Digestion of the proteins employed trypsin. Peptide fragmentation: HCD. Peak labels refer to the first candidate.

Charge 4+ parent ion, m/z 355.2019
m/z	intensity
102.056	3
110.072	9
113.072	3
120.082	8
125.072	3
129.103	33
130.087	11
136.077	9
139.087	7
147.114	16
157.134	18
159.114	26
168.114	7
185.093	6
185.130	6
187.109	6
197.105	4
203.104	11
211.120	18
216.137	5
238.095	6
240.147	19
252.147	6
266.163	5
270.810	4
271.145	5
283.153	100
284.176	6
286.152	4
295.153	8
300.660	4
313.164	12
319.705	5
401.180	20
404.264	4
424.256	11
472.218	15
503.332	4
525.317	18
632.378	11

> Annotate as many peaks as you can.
{"102.056": "imm(E)", "129.103": "y1-H2O", "130.087": "y1-NH3", "147.114": "y1", "286.152": "b2", "401.180": "b3", "404.264": "y3", "424.256": "y7²⁺", "472.218": "b4", "503.332": "y4", "632.378": "y5"}

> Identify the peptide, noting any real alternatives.
REDAVSKEVTRK [firm]

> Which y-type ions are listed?
y1, y3, y4, y5 and y7.

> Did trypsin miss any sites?
Number missed: 3, directly after R1, K7 and R11.